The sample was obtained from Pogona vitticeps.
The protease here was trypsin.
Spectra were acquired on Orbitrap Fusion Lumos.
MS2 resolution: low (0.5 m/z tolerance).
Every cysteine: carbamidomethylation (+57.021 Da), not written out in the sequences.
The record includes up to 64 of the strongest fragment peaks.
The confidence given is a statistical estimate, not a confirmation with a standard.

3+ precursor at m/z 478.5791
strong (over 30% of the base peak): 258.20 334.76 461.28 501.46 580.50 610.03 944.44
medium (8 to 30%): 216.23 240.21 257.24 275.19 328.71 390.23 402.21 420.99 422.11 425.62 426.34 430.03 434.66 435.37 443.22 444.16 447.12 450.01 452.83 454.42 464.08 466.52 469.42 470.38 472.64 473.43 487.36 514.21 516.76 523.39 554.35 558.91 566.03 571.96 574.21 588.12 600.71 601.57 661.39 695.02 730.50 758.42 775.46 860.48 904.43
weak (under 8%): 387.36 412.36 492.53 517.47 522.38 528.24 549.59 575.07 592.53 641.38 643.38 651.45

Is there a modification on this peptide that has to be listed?
No, nothing to report.

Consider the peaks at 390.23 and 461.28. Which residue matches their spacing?
Gap 71.05: alanine (A), residue mass 71.04.

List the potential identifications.
SKADKENSLADQK (confidence 99%)

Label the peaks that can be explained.
b2	216.23
y2-H2O	257.24
y2-NH3	258.20
y2	275.19
y3	390.23
b4	402.21
y4-H2O	443.22
y8++	452.83
y4	461.28
precursor-H2O+++	472.64
b9++	487.36
y9++	516.76
y5 or y10++	574.21
b11++	580.50
y11++	610.03
b6-H2O	641.38
y6-H2O	643.38
y6	661.39
y7-NH3	758.42
y7	775.46
b8	860.48
y8	904.43

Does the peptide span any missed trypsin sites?
Number missed: 2, directly after K2 and K5.

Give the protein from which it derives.
Microtubule-associated protein 1A isoform X1 (MAP1A, A0ABM5EWX5), residues 702 to 714.

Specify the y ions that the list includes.
y2, y3, y4, y6, y7, y8, y9 and y11.